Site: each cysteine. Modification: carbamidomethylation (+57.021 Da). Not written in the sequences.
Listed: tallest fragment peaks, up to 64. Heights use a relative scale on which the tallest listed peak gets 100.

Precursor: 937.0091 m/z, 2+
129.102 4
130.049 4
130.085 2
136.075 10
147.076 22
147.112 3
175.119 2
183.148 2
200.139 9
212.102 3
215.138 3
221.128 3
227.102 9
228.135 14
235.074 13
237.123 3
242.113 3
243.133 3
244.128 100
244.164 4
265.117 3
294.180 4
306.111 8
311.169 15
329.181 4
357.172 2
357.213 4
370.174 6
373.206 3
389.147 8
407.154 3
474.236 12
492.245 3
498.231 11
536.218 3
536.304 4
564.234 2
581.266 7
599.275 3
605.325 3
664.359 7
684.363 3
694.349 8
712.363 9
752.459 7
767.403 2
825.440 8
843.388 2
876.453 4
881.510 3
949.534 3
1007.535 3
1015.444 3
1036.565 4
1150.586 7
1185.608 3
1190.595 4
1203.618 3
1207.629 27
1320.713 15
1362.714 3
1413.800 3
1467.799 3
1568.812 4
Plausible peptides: {"NITYLPSGQQTLLSLPQ": 0.99}
Mods: none
Theoretical neutral mass: 1871.9993 Da
Precursor mass error: +2.3 ppm
Intensity explained: 53%
From protein: Prohibitin (MEDL_50108, A0A8S3U687)
Location: 239-255
Taxon: Mytilus edulis
Order not fixed by the main ion series: N1-I2, P6-S14
Fragment ions:
ion	m/z
y2	244.128
y1	147.076
b3-H2O	311.169
b2	228.135
b4-H2O	474.236
internal PSGQQ	498.231
Imm-Y	136.075
a2	200.139
y2-NH3	227.102
internal PSGQ	370.174
y3	357.213
y1-NH3	130.049
b3	329.181
internal TY	265.117
b4	492.245
internal PSGQQT	599.275
internal PSG	242.113
y8-H2O	881.510
internal IT	215.138
internal TY-CO	237.123
b5	605.325
b6-H2O	684.363
Further peaks fit a co-eluting peptide: M[Oxidation]SATFIGNSTAIQELFK, charge 2, m/z 937.47; its peaks: y1 147.112, b2 235.074, y2 294.180, b3 306.111, y4 536.304, y8 949.534, y9 1036.565, y11 1207.629, y12 1320.713

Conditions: The biological source of the sample is Mytilus edulis. Experimental condition: material: digestive gland mitochondria; extract: phosphoprotein enrichment; treatment: hypoxia-reoxygenation (10 min anoxia, 15 min reoxygenation). Peptides were generated by digestion with trypsin. Acquisition instrument: Q Exactive.